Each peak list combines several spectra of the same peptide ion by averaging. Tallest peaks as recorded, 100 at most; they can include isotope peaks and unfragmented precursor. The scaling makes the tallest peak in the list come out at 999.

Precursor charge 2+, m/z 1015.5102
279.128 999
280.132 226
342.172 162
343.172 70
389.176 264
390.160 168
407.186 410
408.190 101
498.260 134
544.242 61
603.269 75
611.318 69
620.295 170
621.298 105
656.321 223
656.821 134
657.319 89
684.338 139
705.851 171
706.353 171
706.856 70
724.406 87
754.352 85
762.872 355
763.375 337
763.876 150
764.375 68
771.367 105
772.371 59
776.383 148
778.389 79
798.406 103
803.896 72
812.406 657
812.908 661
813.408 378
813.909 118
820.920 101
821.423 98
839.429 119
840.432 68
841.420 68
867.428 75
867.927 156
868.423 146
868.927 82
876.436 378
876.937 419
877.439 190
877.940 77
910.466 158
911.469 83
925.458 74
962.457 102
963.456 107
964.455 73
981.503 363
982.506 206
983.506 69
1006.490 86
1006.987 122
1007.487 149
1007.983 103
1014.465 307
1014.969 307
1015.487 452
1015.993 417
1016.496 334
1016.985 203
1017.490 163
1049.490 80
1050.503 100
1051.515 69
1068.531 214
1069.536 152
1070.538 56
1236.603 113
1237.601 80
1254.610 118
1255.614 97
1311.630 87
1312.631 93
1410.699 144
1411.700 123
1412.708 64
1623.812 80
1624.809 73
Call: ALAAFHLDAASWGVNVQPY (confident)
PTMs: none
Elemental formula: C95H136N24O26
Monoisotopic mass: 2029.0058 Da
Peak identities:
| m/z | ion |
|---|---|
| 279.13 | y2 |
| 407.19 | y3 |
| 620.30 | y5 |
| 776.38 | y7 |
| 962.46 | y8 |
| 1049.49 | y9 |
| 611.32 | b6 |
| 724.41 | b7 |
| 839.43 | b8 |
| 910.47 | b9 |
| 981.50 | b10 |
| 1068.53 | b11 |
| 1254.61 | b12 |
| 1311.63 | b13 |
| 656.32 | b13++ |
| 1410.70 | b14 |
| 705.85 | b14++ |
| 762.87 | b15++ |
| 1623.81 | b16 |
| 812.41 | b16++ |
| 876.44 | b17++ |
| 389.18 | y3-H2O |
| 390.16 | y3-NH3 |
| 603.27 | y5-NH3 |
| 1236.60 | b12-H2O |
| 754.35 | b15-NH3++ |
| 803.90 | b16-NH3++ |
| 867.43 | b17-H2O++ |
| 867.93 | b17-NH3++ |
| 1006.49 | precursor-H2O++ |
| 1006.99 | precursor-NH3++ |
| 1015.49 | precursor++ |
| 342.17 | int. NVQ |
| 343.17 | int. WGV |
| 280.13 | y2 iso1 |
| 408.19 | y3 iso1 |
| 621.30 | y5 iso1 |
| 656.82 | b13++ iso1 |
| 657.32 | b13++ iso2 |
| 706.35 | b14++ iso1 |
| 706.86 | b14++ iso2 |
| 763.38 | b15++ iso1 |
| 763.88 | b15++ iso2 |
| 764.38 | b15++ iso3 |
| 812.91 | b16++ iso1 |
| 813.41 | b16++ iso2 |
| 813.91 | b16++ iso3 |
| 840.43 | b8 iso1 |
| 868.42 | b17-NH3++ iso1 |
| 868.93 | b17-NH3++ iso2 |
| 876.94 | b17++ iso1 |
| 877.44 | b17++ iso2 |
| 877.94 | b17++ iso3 |
| 911.47 | b9 iso1 |
| 963.46 | y8 iso1 |
| 964.46 | y8 iso2 |
| 982.51 | b10 iso1 |
| 983.51 | b10 iso2 |
| 1007.49 | precursor-NH3++ iso1 |
| 1007.98 | precursor-NH3++ iso2 |
| 1015.99 | precursor++ iso1 |
| 1016.50 | precursor++ iso2 |
| 1016.99 | precursor++ iso3 |
| 1050.50 | y9 iso1 |
| 1051.52 | y9 iso2 |
| 1069.54 | b11 iso1 |
| 1070.54 | b11 iso2 |
| 1237.60 | b12-H2O iso1 |
| 1255.61 | b12 iso1 |
| 1312.63 | b13 iso1 |
| 1411.70 | b14 iso1 |
| 1412.71 | b14 iso2 |
| 1624.81 | b16 iso1 |

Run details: The sample was taken from Zea mays. Fragmented by CID.